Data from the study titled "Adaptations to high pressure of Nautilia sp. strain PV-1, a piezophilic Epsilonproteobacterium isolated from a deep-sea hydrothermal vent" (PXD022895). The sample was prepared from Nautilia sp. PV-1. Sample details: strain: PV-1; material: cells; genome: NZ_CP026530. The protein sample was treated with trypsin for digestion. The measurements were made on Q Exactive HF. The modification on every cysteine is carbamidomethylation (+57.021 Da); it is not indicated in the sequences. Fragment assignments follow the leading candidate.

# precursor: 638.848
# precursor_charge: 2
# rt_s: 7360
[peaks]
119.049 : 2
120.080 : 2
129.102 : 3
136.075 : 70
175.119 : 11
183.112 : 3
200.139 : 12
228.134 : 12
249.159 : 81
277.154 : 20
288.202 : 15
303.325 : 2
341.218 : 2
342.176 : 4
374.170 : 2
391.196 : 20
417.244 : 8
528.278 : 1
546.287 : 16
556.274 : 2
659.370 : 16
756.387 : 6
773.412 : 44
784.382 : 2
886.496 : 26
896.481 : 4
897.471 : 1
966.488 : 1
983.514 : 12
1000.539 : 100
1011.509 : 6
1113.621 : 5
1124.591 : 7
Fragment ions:
  175.119 y1
  288.202 y2
  417.244 y3
  546.287 y4
  659.370 y5
  773.412 y6
  886.496 y7
  1000.539 y8
  1113.621 y9
  277.154 b2
  391.196 b3
  528.278 y4-H2O
  756.387 y6-NH3
  983.514 y8-NH3
  374.170 b3-NH3
  249.159 a2
  200.139 IN-CO internal
  228.134 IN internal
  341.218 INL internal
  342.176 NLN internal
  136.075 imm. Y
Ranking:
1) YINLNIEEIR, 0.99
Mods: none; Molecular formula: C57H93N15O18; Theoretical neutral mass: 1275.6823 Da; Intensity explained: 93%; Bonds covered: 9 of 9; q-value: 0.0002; From protein: Phenylalanine--tRNA ligase beta subunit (pheT, B9L9K3)